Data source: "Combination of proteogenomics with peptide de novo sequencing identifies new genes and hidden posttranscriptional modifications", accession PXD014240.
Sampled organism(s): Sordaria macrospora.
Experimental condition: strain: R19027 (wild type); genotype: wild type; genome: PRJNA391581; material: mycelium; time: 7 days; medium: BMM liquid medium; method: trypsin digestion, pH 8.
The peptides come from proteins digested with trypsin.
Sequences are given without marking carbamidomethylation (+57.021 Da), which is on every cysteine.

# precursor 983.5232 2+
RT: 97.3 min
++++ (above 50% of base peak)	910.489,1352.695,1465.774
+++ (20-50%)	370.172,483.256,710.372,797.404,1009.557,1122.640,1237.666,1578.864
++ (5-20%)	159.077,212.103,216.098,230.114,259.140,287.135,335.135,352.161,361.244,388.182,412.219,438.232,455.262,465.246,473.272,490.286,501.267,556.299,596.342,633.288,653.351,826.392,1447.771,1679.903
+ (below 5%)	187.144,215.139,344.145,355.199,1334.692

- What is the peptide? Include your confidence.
    SAGATIIDDLVLSGYETLK: high, 99%

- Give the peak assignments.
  {"b2": 159.077, "internal TI-CO": 187.144, "internal GAT-H2O": 212.103, "internal TI": 215.139, "b3": 216.098, "internal GAT": 230.114, "a4": 259.140, "b4": 287.135, "internal IDD": 344.145, "y3": 361.244, "b5-H2O": 370.172, "b5": 388.182, "a6": 473.272, "b6-H2O": 483.256, "y4": 490.286, "b6": 501.267, "b7-H2O": 596.342, "y5": 653.351, "y6": 710.372, "y7": 797.404, "b9-H2O": 826.392, "y8": 910.489, "y9": 1009.557, "y10": 1122.640, "y11": 1237.666, "y12-H2O": 1334.692, "y12": 1352.695, "y13-H2O": 1447.771, "y13": 1465.774, "y14": 1578.864, "y15": 1679.903}

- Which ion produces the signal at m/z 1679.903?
  m/z 1679.903, ion y15, the last 15 residues (TIIDDLVLSGYETLK), charge 1+.

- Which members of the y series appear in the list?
  y3, y4, y5, y6, y7, y8, y9, y10, y11, y12, y13, y14 and y15.